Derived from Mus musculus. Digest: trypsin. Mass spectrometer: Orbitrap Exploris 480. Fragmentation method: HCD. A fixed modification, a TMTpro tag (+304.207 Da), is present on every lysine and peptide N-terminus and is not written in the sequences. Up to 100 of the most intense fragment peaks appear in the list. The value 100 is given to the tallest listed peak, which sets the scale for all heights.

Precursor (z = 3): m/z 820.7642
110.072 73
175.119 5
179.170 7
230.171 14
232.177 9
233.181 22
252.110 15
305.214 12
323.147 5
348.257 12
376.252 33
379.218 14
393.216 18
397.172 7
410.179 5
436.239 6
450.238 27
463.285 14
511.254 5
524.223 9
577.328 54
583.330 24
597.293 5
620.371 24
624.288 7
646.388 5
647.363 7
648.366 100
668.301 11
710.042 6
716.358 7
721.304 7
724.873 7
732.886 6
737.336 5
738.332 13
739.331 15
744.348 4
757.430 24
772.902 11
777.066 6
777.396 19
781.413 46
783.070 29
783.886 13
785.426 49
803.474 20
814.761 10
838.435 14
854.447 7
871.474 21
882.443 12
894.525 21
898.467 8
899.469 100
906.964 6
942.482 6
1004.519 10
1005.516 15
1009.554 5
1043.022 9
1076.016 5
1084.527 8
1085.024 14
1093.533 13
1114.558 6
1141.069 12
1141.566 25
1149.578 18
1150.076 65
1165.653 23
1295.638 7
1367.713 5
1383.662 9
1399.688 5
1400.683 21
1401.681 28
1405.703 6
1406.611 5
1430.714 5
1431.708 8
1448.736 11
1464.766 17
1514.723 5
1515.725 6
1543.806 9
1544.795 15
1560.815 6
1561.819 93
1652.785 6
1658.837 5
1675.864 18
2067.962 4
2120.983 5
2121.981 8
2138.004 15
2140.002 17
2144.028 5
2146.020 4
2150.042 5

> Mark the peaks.
  894.525 y5+
  1009.554 y6+ +D
  1165.653 y7+ +R
  583.330 y7++
  1367.713 y9+ +SD
  1464.766 y10+ +P
  732.886 y10++
  1561.819 y11+ +P
  781.413 y11++
  1675.864 y12+ +N
  838.435 y12++
  906.964 y13++ +H
  942.482 y14++ +A
  1043.022 y16++ +SN
  376.252 b1+ +A
  463.285 b2+ +S
  577.328 b3+ +N
  648.366 b4+ +A
  785.426 b5+ +H
  393.216 b5++
  899.469 b6+ +N
  450.238 b6++
  1295.638 b10+
  783.886 b12++ +RD
  1543.806 y11-H2O+
  1544.795 y11-NH3+
  772.902 y11-NH3++
  1658.837 y12-NH3+
  882.443 b6-NH3+
  348.257 a1+
  620.371 a4+
  757.430 a5+
  871.474 a6+
  814.761 p-H2O+++
  252.110 int. HN
  323.147 int. NAH
  397.172 int. PPSD
  410.179 int. SNAH
  668.301 int. PPSDRD
  110.072 imm(H)
  305.214 intact tag

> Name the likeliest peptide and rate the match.
ASNAHNPPSDRDKESNI
Confidence in the match: almost certain

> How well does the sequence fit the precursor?
The error is +2.3 ppm relative to the theoretical m/z of 820.7623.